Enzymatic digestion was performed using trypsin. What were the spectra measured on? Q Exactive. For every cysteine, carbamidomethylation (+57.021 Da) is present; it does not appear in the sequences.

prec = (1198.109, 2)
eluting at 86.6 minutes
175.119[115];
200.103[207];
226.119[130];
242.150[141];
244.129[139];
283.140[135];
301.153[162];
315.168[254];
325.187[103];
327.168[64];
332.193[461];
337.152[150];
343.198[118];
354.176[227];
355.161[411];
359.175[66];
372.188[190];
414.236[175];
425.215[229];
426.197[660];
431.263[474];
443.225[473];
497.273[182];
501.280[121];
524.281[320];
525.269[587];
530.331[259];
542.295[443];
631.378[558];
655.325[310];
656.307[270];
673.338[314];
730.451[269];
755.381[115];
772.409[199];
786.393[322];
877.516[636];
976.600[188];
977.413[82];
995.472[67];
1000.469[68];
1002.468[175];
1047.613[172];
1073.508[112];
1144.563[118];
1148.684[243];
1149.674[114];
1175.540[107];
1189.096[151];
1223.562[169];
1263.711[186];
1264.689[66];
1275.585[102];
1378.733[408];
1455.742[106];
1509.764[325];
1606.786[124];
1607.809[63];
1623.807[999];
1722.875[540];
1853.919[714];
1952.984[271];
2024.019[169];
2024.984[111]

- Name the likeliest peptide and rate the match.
  QATAAVMVNMDDTAVFVTVVGQK, probability 99%

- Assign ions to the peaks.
  200.103: b2 | 226.119: internal-ATA-H2O | 242.150: internal-AAV | 244.129: internal-ATA | 283.140: b3-H2O | 301.153: b3 | 315.168: y3-NH3 | 332.193: y3 | 343.198: internal-TAAV | 354.176: b4-H2O | 355.161: b4-NH3 | 372.188: b4 | 414.236: y4-NH3 | 425.215: b5-H2O | 426.197: b5-NH3 | 431.263: y4 | 443.225: b5 | 524.281: b6-H2O | 525.269: b6-NH3 | 530.331: y5 | 542.295: b6 | 631.378: y6 | 655.325: b7-H2O | 656.307: b7-NH3 | 673.338: b7 | 730.451: y7 | 755.381: y14^2+ | 772.409: b8 | 877.516: y8 | 1000.469: b10-NH3 | 1047.613: y10 | 1189.096: parent-H2O^2+ | 1263.711: y12 | 1378.733: y13 | 1509.764: y14 | 1606.786: y15-NH3 | 1607.809: y15-NH3 iso1 | 1623.807: y15 | 1722.875: y16 | 1853.919: y17 | 1952.984: y18 | 2024.019: y19

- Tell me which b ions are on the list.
  b2, b3, b4, b5, b6, b7 and b8.

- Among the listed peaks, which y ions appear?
  y3, y4, y5, y6, y7, y8, y10, y12, y13, y14, y15, y16, y17, y18 and y19.